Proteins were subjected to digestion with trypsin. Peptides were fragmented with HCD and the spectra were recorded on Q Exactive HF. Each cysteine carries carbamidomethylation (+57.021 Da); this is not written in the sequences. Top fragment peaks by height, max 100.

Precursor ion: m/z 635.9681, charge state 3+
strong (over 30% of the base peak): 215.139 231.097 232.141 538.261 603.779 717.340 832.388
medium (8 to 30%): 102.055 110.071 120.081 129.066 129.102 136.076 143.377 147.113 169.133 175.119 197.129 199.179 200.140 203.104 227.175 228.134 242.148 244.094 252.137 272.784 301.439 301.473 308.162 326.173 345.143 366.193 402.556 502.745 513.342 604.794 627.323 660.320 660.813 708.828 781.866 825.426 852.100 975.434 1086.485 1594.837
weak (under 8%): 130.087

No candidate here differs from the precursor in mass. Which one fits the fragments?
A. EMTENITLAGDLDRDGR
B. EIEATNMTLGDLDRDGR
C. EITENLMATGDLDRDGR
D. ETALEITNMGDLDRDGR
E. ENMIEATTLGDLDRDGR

Candidate C. Matched b and y ions stand at 4 for A, 5 for B, 11 for C, 5 for D and 5 for E.

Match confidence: 0.99
Peak labels:
mz,ion
215.139,a2
232.141,y2
603.779,y11++
832.388,y15++
538.261,y10++
717.340,y13++
231.097,internal TE
175.119,y1
345.143,internal TEN
660.320,y12++
366.193,y6++
781.866,y14++
326.173,b3-H2O
244.094,internal EN
708.828,y13-NH3++
203.104,internal TE-CO
200.140,internal NL-CO
102.055,a1
228.134,internal NL
502.745,y9++
252.137,y4++